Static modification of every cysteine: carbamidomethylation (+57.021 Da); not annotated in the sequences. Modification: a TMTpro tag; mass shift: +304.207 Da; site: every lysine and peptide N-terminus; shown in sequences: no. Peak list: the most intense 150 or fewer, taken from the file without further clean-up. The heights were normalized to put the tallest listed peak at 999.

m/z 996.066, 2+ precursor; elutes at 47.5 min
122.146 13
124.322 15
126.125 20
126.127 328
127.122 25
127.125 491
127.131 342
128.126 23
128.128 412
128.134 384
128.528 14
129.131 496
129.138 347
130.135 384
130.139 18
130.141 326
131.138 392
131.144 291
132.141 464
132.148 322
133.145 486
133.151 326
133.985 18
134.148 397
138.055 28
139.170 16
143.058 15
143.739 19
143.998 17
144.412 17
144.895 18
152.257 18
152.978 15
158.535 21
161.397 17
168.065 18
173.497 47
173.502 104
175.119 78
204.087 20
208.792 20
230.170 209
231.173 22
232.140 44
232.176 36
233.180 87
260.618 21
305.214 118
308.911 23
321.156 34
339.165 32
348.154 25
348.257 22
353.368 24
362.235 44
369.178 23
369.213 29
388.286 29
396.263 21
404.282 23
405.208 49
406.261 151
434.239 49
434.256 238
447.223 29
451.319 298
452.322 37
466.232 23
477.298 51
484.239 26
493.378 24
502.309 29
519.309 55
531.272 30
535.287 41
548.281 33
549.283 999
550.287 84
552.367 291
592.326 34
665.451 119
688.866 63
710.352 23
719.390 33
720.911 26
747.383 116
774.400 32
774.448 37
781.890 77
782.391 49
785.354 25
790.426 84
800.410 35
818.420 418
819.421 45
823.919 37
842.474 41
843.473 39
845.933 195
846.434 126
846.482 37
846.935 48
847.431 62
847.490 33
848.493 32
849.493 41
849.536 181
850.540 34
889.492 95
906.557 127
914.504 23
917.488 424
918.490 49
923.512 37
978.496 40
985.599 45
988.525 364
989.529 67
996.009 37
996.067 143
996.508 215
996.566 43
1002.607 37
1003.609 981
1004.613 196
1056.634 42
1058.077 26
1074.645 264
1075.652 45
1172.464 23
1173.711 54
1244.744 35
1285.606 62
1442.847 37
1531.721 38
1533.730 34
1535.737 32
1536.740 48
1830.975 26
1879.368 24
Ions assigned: 451.32: y1 | 552.37: y2 | 665.45: y3 | 849.54: y5 | 906.56: y6 | 1003.61: y7 | 502.31: y7^2 | 1074.65: y8 | 1173.71: y9 | 1244.74: y10 | 1442.85: y12 | 434.26: b1 | 549.28: b2 | 747.38: b4 | 818.42: b5 | 917.49: b6 | 988.53: b7 | 985.60: y7-H2O | 1056.63: y8-H2O | 531.27: b2-H2O | 800.41: b5-H2O | 406.26: a1 | 719.39: a4 | 790.43: a5 | 889.49: a6 | 996.07: p^2 | 339.17: internal PGPS | 369.21: internal PTAV | 305.21: tag ion | 126.13: reporter ion | 126.13: reporter ion | 127.12: reporter ion | 127.13: reporter ion | 127.13: reporter ion | 128.13: reporter ion | 128.13: reporter ion | 128.13: reporter ion | 129.13: reporter ion | 129.14: reporter ion | 130.14: reporter ion | 130.14: reporter ion | 130.14: reporter ion | 131.14: reporter ion | 131.14: reporter ion | 132.14: reporter ion | 132.15: reporter ion | 133.15: reporter ion | 133.15: reporter ion | 134.15: reporter ion | 452.32: y1+i | 550.29: b2+i | 819.42: b5+i | 850.54: y5+i | 918.49: b6+i | 989.53: b7+i | 996.57: p^2+i | 1004.61: y7+i | 1075.65: y8+i
Matches: {"EDPTAVAPGPSLTK": "secure, 99%"}
PTMs: only the fixed ones; Monoisotopic mass: 1990.1232 Da; Intensity explained: 79%; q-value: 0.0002; Protein match: LIM and calponin homology domains 1 (Limch1, A0A8I5XVC5); Residues: 1027-1040; Protein's organism: Rattus norvegicus; Observed mass: 1990.117 Da; Order taken from the database: P3-T4, P10-S11

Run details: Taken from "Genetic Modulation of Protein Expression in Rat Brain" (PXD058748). Derived from Rattus norvegicus. Sample details: material: whole brain. The proteins were cleaved with trypsin. Measured on Orbitrap Fusion (HCD).